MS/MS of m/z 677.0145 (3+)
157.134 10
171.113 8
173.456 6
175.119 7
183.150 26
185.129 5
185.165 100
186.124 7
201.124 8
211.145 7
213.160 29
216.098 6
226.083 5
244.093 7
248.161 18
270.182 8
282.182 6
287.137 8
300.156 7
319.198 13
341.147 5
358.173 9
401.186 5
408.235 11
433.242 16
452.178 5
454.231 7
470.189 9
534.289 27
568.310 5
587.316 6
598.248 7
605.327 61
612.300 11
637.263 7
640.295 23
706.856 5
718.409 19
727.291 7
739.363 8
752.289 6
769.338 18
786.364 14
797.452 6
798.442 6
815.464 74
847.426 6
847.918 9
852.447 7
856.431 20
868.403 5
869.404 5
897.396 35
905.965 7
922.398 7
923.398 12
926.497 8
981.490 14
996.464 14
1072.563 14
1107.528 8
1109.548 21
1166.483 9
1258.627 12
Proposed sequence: IVGIEAM[+57.0215]GEEQPIATNATK, probability 0.25; else [+57.0215]-IVGIEAMGEEQPIATNATK, probability 0.20; else IVGIE[+57.0215]AMGEEQPIATNATK, probability 0.10; else IVGIEAMGE[+57.0215]EQPIATNATK, probability 0.05; else something unlisted, probability 0.40
Localization is not certain.
Assignments, taking the likeliest candidate:
m/z 248.161: y2
m/z 319.198: y3
m/z 433.242: y4
m/z 534.289: y5
m/z 605.327: y6
m/z 718.409: y7
m/z 815.464: y8
m/z 408.235: y8++
m/z 1072.563: y10
m/z 1258.627: y12
m/z 213.160: b2
m/z 270.182: b3
m/z 587.316: y6-H2O
m/z 797.452: y8-H2O
m/z 798.442: y8-NH3
m/z 926.497: y9-NH3
m/z 185.165: a2
m/z 157.134: IA-CO internal
m/z 171.113: GI internal
m/z 183.150: PI-CO internal
m/z 185.129: IA internal
m/z 211.145: PI internal
m/z 216.098: TN internal
m/z 282.182: PIA internal
m/z 287.137: ATN internal
m/z 300.156: GIE internal
m/z 358.173: ATNA internal
m/z 568.310: PIATNA internal

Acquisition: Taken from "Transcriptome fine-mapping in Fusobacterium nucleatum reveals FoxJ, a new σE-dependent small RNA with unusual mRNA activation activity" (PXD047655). The origin of the sample is Fusobacterium nucleatum subsp. nucleatum ATCC 23726. Recorded for this sample: strain: ATCC 23726; material: cells; genome: NZ_CP028109.1. Proteins were digested with trypsin. Instrument: Orbitrap Fusion, HCD.